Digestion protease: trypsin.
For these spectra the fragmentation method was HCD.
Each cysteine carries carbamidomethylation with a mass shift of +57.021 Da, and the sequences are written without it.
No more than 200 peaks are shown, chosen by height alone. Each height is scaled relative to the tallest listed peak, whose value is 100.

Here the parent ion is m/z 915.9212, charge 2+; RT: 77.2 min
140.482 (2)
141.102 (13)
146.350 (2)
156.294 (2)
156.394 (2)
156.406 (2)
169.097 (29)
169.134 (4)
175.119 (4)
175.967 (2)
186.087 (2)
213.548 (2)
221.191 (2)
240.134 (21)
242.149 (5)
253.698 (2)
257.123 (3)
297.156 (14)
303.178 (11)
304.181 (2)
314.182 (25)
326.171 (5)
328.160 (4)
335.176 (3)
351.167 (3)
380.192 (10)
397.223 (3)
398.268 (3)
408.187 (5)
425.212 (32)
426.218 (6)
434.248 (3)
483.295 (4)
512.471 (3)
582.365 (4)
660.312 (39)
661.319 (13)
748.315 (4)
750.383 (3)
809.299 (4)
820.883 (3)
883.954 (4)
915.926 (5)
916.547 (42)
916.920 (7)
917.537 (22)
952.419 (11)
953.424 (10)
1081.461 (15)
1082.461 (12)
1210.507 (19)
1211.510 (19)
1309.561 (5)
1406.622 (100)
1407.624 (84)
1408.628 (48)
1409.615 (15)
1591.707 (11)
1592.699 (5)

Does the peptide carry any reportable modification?
No.

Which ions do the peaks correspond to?
175.119 = y1 +R; 303.178 = y2 +Q; 660.312 = y5 +PME; 952.419 = y7 +YE; 1081.461 = y8 +E; 1210.507 = y9 +E; 1309.561 = y10 +V; 1406.622 = y11 +P; 1591.707 = y13 +GQ; 169.097 = b2 +PA; 240.134 = b3 +A; 297.156 = b4 +G; 425.212 = b5 +Q; 750.383 = b8 +PVE; 408.187 = b5-NH3; 141.102 = a2; 186.087 = int. GQ; 257.123 = int. AGQ; 326.171 = int. PVE; 328.160 = int. AAGQ; 304.181 = y2 isotope; 426.218 = b5 isotope; 661.319 = y5 isotope; 953.424 = y7 isotope; 1082.461 = y8 isotope; 1211.510 = y9 isotope; 1407.624 = y11 isotope; 1408.628 = y11 2nd isotope; 1592.699 = y13 isotope

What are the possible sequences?
PAAGQPVEEYEPMEQR
Estimated confidence: 0.99

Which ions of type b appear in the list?
b2, b3, b4, b5 and b8.

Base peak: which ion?
The ion at m/z 1406.622 is y11, corresponding to the last 11 residues (PVEEYEPMEQR), charge 1+.

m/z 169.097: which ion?
It is b2 at m/z 169.097: the first 2 residues (PA), charge 1+.